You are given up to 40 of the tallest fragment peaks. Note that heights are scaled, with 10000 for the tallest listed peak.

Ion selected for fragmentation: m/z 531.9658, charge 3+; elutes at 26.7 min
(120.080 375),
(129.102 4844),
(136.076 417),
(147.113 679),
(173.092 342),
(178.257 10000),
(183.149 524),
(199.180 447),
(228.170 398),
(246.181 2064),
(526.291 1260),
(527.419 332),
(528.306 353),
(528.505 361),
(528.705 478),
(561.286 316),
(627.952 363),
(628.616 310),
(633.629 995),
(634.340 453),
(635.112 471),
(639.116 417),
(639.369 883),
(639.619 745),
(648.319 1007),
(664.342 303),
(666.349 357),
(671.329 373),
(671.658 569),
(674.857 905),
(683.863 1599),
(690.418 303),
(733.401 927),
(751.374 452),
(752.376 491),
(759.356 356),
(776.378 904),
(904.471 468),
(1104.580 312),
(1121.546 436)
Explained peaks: y1 147.113; y2 246.181; y5 561.286; y6 648.319; y7 776.378; y8 904.471; y10 1104.580; y12++ 683.863; y13++ 733.401; b2 228.170; b6 690.418; b12++ 674.857; y1-H2O 129.102; y7-NH3 759.356; b12-NH3++ 666.349; precursor-NH3+++ 526.291; imm Y 136.076
Peptide matches:
  KVVYTVKQSAEDVK - firm
Chemical formula: C71H120N18O23
Calculated monoisotopic mass: 1592.8774 Da
Bonds covered: 9 of 13
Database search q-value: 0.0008
Organism: Homo sapiens
Observed mass: 1592.876 Da

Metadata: Material from Homo sapiens was analysed. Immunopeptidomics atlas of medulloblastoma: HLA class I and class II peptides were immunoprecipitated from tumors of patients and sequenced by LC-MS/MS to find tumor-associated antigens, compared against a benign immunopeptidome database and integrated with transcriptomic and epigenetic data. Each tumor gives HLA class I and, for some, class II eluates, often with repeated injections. Sample details: material: brain tumor tissue; clinical group: medulloblastoma; extract: HLA class II immunoprecipitation (Tü39 and L243). Protease digestion: not performed. MS/MS on Orbitrap Fusion Lumos, fragmentation by HCD.